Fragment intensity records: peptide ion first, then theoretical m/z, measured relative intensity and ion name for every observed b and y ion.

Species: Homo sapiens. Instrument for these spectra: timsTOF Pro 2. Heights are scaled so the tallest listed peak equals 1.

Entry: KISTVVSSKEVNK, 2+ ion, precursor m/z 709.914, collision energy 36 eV
[
261.156 1.00 = y2
802.467 0.82 = b8
628.403 0.81 = b6
489.267 0.78 = y4
715.435 0.78 = b7
890.494 0.76 = y8
529.334 0.69 = b5
1059.604 0.67 = b10
1177.642 0.61 = y11
617.362 0.60 = y5
1090.610 0.60 = y10
1272.716 0.53 = b12
791.426 0.47 = y7
704.394 0.29 = y6
1158.673 0.28 = b11
989.563 0.21 = y9
]

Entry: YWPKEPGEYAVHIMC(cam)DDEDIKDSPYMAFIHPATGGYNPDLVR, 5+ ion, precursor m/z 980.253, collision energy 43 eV
[
988.937 1.00 = b16²⁺
350.150 0.96 = b2
630.323 0.89 = y12²⁺
1161.055 0.76 = y21²⁺
929.967 0.67 = y17²⁺
1225.102 0.66 = y22²⁺
704.340 0.61 = b5
801.393 0.56 = b6
933.479 0.56 = y8
990.500 0.54 = y9
1060.025 0.51 = y19²⁺
447.203 0.47 = b3
387.271 0.46 = y3
599.351 0.41 = y5
1168.485 0.41 = b19²⁺
698.852 0.37 = y13²⁺
1225.027 0.32 = b20²⁺
1259.638 0.31 = y12
1091.548 0.19 = y10
575.298 0.18 = b4
1570.769 0.09 = b13
]

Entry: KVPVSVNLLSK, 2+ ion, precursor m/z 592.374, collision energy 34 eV
[
956.578 1.00 = y9
724.435 0.33 = b7
424.292 0.29 = b4
460.313 0.27 = y4
574.356 0.25 = y5
610.392 0.23 = b6
760.456 0.23 = y7
1055.646 0.21 = y10
673.424 0.18 = y6
859.525 0.15 = y8
837.519 0.06 = b8
]

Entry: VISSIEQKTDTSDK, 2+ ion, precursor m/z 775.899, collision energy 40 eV
[
300.192 1.00 = b3
922.448 1.00 = y8
794.389 0.95 = y7
1051.490 0.90 = y9
1101.579 0.86 = b10
666.294 0.83 = y6
1338.638 0.82 = y12
387.224 0.69 = b4
213.160 0.66 = b2
450.219 0.64 = y4
565.246 0.63 = y5
349.172 0.44 = y3
1289.658 0.36 = b12
986.552 0.34 = b9
757.409 0.33 = b7
500.308 0.32 = b5
885.504 0.31 = b8
262.140 0.23 = y2
629.350 0.23 = b6
1164.574 0.23 = y10
1251.606 0.21 = y11
1202.626 0.17 = b11
1404.685 0.09 = b13
]

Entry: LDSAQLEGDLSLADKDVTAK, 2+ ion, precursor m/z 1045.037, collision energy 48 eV
[
533.293 1.00 = y5
418.266 0.68 = y4
847.452 0.62 = y8
515.246 0.56 = b5
628.330 0.46 = b6
960.536 0.41 = y9
1042.505 0.39 = b10
1047.568 0.09 = y10
]

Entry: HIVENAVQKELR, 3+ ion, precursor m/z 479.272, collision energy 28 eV
[
673.399 1.00 = y5
593.333 0.45 = y10²⁺
332.674 0.40 = b6²⁺
273.174 0.37 = y4²⁺
479.277 0.36 = y8²⁺
545.341 0.35 = y4
649.875 0.35 = y11²⁺
664.341 0.34 = b6
288.203 0.31 = y2
386.737 0.30 = y6²⁺
479.261 0.30 = b4
543.799 0.30 = y9²⁺
772.468 0.29 = y6
1086.590 0.28 = y9
297.156 0.27 = b5²⁺
350.219 0.25 = b3
574.807 0.24 = b10²⁺
843.505 0.21 = y7
251.150 0.21 = b2
593.304 0.18 = b5
763.410 0.18 = b7
417.246 0.18 = y3
891.468 0.18 = b8
957.548 0.11 = y8
382.208 0.11 = b7²⁺
]

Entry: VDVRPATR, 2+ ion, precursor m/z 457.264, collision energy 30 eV
[
444.257 1.00 = y4
347.204 0.50 = y3
739.410 0.44 = b7
276.167 0.42 = y2
314.171 0.42 = b3
814.453 0.37 = y7
470.272 0.37 = b4
600.358 0.35 = y5
638.362 0.30 = b6
]

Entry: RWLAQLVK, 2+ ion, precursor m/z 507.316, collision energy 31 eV
[
527.309 1.00 = b4
768.452 0.97 = b6
246.181 0.57 = y2
867.520 0.50 = b7
456.272 0.35 = b3
655.367 0.34 = b5
359.265 0.34 = y3
]